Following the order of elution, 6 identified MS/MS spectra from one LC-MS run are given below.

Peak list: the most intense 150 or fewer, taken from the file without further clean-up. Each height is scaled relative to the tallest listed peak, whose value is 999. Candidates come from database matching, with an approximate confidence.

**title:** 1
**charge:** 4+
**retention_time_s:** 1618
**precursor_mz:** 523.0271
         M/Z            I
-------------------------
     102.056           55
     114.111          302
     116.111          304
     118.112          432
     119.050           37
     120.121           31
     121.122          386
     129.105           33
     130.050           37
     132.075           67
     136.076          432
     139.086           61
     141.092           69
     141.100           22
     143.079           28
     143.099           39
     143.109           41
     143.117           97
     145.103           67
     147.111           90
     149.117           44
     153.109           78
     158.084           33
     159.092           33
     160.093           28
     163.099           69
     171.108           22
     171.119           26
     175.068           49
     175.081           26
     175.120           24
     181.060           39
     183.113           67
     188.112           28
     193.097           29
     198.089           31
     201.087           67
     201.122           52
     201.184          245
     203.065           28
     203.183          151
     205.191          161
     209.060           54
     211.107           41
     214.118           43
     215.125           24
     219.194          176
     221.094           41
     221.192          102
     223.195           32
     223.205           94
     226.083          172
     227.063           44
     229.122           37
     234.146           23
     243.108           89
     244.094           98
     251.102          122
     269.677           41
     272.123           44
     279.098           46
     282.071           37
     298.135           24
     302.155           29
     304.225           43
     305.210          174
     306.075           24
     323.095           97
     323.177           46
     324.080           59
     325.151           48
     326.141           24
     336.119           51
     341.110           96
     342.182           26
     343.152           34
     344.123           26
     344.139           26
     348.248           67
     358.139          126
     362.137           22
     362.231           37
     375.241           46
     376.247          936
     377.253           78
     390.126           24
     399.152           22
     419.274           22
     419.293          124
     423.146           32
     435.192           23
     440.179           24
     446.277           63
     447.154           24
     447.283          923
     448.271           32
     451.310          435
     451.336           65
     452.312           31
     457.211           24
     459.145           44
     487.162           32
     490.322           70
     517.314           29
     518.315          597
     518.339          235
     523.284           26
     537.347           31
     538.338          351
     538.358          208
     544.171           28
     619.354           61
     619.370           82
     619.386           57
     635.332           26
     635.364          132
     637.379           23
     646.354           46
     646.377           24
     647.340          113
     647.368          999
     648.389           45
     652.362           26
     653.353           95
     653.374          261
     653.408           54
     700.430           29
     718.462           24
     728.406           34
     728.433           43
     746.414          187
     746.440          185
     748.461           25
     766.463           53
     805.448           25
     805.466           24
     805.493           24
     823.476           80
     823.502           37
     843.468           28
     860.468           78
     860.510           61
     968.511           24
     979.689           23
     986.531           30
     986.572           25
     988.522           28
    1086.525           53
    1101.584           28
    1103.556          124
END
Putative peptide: [+304.2054]-AAAEVNQDYGLDSK[+304.2054] (99%)
Modified residues: an iTRAQ 8-plex tag on the N-terminus and an iTRAQ 8-plex tag on K14 | Formula: C76[13C]14H145N23[15N]2O31 | Share of listed intensity explained: 58%
Peak assignments: 451.310 y1, 538.358 y2, 269.677 y2++, 653.374 y3, 766.463 y4, 823.476 y5, 986.531 y6, 1101.584 y7, 376.247 b1, 447.283 b2, 518.315 b3, 647.368 b4, 746.440 b5, 860.468 b6, 988.522 b7, 1103.556 b8, 635.364 y3-H2O, 805.466 y5-H2O, 968.511 y6-H2O, 728.433 b5-H2O, 1086.525 b8-NH3, 348.248 a1, 419.293 a2, 490.322 a3, 619.370 a4, 143.079 AA internal, 201.087 AE internal, 203.065 DS internal, 214.118 VN internal, 243.108 NQ internal, 251.102 DY-CO internal, 272.123 AAE internal, 279.098 DY internal, 336.119 DYG internal, 136.076 Imm-Y, 305.210 tag ion, 114.111 reporter, 116.111 reporter, 118.112 reporter, 120.121 reporter, 121.122 reporter, 377.253 b1 iso1, 452.312 y1 iso1

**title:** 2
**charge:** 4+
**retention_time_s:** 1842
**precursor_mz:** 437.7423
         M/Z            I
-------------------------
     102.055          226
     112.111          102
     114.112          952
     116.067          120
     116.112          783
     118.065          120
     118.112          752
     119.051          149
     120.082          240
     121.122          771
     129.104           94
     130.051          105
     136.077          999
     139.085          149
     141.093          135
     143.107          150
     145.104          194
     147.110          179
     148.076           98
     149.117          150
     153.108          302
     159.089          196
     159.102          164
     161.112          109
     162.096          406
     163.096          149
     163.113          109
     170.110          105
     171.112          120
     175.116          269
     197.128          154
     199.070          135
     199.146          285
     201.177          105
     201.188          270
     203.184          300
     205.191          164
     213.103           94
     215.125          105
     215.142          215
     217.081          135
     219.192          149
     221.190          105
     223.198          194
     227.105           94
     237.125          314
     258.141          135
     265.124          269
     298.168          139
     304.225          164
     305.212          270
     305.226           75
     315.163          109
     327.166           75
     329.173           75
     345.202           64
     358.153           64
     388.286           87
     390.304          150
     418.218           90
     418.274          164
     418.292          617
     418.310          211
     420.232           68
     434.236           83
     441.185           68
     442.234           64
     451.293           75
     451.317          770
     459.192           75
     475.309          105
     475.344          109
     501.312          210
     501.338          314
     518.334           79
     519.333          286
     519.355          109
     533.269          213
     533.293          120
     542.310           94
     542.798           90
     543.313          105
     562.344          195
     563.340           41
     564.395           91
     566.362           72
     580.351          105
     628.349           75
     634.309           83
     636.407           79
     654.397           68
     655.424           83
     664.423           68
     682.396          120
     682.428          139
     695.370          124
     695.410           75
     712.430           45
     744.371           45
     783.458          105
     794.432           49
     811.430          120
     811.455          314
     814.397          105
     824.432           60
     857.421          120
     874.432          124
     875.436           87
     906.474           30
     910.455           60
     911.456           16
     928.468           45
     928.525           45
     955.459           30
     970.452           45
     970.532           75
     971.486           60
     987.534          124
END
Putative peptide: [+304.2054]-LTYEIEDEK[+304.2054] (99%)
Modified residues: an iTRAQ 8-plex tag on the N-terminus and an iTRAQ 8-plex tag on K9 | Formula: C64[13C]14H126N16[15N]2O26 | Share of listed intensity explained: 39%
Peak assignments: 451.317 y1, 580.351 y2, 695.370 y3, 824.432 y4, 418.292 b1, 519.333 b2, 682.396 b3, 811.455 b4, 562.344 y2-H2O, 563.340 y2-NH3, 501.338 b2-H2O, 390.304 a1, 654.397 a3, 102.055 Imm-E, 136.077 Imm-Y, 305.212 tag ion, 114.112 reporter, 116.112 reporter, 118.112 reporter, 121.122 reporter

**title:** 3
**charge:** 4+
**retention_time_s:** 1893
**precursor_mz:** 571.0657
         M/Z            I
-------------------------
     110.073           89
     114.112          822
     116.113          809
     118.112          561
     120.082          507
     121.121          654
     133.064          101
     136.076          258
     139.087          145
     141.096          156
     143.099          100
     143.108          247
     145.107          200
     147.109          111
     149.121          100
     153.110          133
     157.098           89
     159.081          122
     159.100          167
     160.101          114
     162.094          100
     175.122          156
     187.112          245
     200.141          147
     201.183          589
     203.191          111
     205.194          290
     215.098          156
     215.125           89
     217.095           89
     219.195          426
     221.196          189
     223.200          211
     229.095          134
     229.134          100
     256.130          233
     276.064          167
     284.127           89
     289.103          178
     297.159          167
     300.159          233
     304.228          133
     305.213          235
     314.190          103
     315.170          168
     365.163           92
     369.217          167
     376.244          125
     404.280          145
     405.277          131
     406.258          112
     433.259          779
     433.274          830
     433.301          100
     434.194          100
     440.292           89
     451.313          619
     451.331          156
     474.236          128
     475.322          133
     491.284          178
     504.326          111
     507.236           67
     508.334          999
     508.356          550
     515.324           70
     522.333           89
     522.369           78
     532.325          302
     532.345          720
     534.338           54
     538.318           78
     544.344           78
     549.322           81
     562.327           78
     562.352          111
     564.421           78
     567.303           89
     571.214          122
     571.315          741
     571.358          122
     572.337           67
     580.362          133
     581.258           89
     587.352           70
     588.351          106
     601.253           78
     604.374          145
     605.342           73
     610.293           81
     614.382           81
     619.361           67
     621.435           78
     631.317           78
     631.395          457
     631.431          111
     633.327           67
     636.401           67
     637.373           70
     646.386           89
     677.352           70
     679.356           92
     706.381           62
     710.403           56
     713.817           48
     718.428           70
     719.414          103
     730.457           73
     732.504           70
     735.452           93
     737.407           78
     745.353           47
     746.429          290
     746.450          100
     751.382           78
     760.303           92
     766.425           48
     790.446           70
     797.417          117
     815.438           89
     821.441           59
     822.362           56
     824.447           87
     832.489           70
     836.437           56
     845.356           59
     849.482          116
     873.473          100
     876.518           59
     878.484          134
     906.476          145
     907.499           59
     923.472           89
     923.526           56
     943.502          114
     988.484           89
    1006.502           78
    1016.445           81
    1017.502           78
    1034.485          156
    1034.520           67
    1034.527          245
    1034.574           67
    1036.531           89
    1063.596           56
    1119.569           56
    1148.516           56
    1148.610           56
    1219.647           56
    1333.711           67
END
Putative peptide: [+304.2054]-QVVDC[+57.0215]QLADVNNIGK[+304.2054] (99%)
Modified residues: an iTRAQ 8-plex tag on the N-terminus, carbamidomethylation on C5 and an iTRAQ 8-plex tag on K15 | Formula: C83[13C]14H165N27[15N]2O31S | Share of listed intensity explained: 31%
Peak assignments: 451.313 y1, 508.334 y2, 621.435 y3, 1063.596 y7, 433.274 b1, 532.345 b2, 746.429 b4, 906.476 b5, 1034.527 b6, 832.489 y5-NH3, 515.324 b2-NH3, 614.382 b3-NH3, 1017.502 b6-NH3, 405.277 a1, 300.159 LAD internal, 305.213 tag ion, 114.112 reporter, 116.113 reporter, 118.112 reporter, 121.121 reporter

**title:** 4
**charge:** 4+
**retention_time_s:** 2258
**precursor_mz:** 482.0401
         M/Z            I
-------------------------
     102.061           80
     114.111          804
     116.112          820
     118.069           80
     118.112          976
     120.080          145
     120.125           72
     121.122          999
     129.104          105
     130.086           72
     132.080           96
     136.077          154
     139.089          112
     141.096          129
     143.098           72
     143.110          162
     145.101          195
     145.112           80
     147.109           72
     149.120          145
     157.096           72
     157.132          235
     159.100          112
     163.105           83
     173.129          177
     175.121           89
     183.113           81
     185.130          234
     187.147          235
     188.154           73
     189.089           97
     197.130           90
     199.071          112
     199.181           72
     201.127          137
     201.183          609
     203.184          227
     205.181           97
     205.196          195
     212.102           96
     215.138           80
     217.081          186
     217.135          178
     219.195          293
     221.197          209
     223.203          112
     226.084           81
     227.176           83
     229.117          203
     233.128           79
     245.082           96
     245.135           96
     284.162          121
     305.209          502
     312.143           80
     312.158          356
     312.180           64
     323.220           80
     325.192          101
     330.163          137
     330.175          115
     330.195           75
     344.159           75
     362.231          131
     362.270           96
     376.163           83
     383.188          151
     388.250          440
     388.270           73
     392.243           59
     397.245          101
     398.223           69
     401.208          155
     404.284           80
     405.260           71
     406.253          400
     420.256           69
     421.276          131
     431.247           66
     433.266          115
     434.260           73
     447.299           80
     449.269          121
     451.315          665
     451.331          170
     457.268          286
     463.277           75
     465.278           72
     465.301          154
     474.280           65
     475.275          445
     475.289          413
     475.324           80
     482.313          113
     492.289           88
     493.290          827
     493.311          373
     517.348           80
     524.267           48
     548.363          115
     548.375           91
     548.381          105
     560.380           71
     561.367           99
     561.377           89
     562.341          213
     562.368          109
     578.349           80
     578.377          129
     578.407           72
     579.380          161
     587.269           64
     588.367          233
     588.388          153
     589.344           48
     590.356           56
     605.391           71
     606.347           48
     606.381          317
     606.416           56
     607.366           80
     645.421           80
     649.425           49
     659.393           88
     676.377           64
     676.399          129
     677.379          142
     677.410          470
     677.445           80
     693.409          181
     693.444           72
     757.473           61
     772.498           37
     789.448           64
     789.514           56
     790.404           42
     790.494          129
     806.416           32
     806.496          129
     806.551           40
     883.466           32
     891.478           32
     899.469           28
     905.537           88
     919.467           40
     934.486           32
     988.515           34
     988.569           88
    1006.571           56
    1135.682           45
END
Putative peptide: [+304.2054]-TSIAIDTIINQK[+304.2054] (99%)
Modified residues: an iTRAQ 8-plex tag on the N-terminus and an iTRAQ 8-plex tag on K12 | Formula: C71[13C]14H149N21[15N]2O26 | Share of listed intensity explained: 40%
Peak assignments: 451.315 y1, 579.380 y2, 693.409 y3, 806.496 y4, 406.253 b1, 493.290 b2, 606.381 b3, 677.410 b4, 790.494 b5, 905.537 b6, 1006.571 b7, 561.367 y2-H2O, 562.341 y2-NH3, 676.399 y3-NH3, 475.275 b2-H2O, 588.367 b3-H2O, 659.393 b4-H2O, 772.498 b5-H2O, 988.569 b7-H2O, 465.301 a2, 578.377 a3, 330.163 IDT internal, 305.209 tag ion, 114.111 reporter, 116.112 reporter, 118.112 reporter, 121.122 reporter

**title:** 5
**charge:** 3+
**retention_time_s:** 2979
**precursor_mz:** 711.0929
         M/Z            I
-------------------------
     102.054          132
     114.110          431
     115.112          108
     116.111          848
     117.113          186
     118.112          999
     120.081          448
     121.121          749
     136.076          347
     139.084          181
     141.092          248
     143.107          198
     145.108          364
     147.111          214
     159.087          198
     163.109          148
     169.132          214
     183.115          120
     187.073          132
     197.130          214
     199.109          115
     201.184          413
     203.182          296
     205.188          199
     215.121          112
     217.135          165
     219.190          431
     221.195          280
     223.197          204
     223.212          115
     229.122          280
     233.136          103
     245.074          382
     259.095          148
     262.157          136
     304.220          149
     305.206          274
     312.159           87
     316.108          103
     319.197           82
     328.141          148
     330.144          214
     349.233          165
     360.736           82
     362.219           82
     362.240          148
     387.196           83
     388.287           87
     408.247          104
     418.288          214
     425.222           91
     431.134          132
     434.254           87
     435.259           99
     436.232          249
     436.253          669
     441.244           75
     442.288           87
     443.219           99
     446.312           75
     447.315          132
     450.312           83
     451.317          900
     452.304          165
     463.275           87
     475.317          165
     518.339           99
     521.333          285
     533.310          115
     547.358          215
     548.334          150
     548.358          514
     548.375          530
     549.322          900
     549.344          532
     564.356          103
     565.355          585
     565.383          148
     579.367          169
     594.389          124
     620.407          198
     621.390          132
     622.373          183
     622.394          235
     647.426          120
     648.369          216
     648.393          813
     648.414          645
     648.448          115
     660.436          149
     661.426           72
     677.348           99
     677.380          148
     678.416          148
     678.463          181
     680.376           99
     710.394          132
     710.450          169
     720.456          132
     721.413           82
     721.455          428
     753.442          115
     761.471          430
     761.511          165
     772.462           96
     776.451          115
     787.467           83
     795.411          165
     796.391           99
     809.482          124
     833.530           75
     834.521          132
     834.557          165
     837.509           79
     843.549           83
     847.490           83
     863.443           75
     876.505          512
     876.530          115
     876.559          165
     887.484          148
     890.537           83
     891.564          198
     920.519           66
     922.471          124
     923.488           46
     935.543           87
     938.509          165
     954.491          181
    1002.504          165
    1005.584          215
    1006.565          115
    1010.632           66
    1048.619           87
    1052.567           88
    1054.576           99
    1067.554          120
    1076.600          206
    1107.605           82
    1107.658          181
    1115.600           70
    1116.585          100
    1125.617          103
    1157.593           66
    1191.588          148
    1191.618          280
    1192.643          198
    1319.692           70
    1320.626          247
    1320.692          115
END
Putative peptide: [+304.2054]-GIFVIGFSYPVVPK[+304.2054] (99%)
Modified residues: an iTRAQ 8-plex tag on the N-terminus and an iTRAQ 8-plex tag on K14 | Formula: C91[13C]14H163N21[15N]2O23 | Share of listed intensity explained: 23%
Peak assignments: 451.317 y1, 548.375 y2, 843.549 y5, 362.240 b1, 475.317 b2, 622.394 b3, 721.455 b4, 834.557 b5, 891.564 b6, 876.530 y13-H2O++, 1107.658 b8-H2O, 447.315 a2, 594.389 a3, 136.076 Imm-Y, 114.110 reporter, 115.112 reporter, 116.111 reporter, 117.113 reporter, 118.112 reporter, 121.121 reporter

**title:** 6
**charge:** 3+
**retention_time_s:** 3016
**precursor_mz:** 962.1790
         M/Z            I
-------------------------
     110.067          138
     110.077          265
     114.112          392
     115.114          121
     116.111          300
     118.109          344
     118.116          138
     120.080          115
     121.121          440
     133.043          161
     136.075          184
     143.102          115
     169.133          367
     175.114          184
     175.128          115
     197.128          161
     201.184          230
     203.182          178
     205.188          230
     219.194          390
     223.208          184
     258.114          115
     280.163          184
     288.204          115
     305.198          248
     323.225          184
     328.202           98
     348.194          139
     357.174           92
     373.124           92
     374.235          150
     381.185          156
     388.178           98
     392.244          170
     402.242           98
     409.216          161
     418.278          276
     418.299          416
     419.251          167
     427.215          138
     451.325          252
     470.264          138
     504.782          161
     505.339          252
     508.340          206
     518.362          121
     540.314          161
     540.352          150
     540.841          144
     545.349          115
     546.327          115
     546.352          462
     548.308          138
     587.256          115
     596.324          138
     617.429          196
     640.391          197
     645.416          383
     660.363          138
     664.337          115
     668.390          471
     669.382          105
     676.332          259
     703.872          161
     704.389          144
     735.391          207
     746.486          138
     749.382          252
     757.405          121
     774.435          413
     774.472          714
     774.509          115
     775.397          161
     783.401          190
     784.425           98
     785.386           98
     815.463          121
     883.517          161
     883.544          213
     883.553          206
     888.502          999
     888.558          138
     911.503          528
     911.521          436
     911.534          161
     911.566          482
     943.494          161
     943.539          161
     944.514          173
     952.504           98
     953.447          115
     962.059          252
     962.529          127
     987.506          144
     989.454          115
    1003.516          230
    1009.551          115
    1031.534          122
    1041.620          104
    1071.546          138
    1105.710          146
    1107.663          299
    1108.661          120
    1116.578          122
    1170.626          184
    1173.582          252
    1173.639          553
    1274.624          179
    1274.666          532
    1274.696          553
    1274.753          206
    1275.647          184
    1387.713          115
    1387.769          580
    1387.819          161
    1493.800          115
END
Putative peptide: [+304.2054]-LQVEHPVTEC[+57.0215]ITGLDLVQEMIR (99%)
Modified residues: an iTRAQ 8-plex tag on the N-terminus and carbamidomethylation on C10 | Formula: C118[13C]7H210N33[15N]O39S2 | Share of listed intensity explained: 38%
Peak assignments: 288.204 y2, 419.251 y3, 676.332 y5, 888.502 y7, 1003.516 y8, 1173.639 y10, 1274.666 y11, 1387.769 y12, 987.506 y17++, 418.299 b1, 546.352 b2, 645.416 b3, 774.472 b4, 911.521 b5, 1107.663 b7, 669.382 b9++, 749.382 b10++, 757.405 y6-H2O, 660.363 b9-H2O++, 518.362 a2, 617.429 a3, 470.264 LVQE internal, 587.256 PVTEC[+57.0215] internal, 133.043 Imm-C(cam), 114.112 reporter, 115.114 reporter, 116.111 reporter, 118.109 reporter, 118.116 reporter, 121.121 reporter, 1108.661 b7 iso1

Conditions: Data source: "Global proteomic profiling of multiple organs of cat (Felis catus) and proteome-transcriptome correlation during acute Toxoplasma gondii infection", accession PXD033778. The sample was sourced from Felis catus. The digesting enzyme was trypsin. Analysis was carried out on TripleTOF 5600.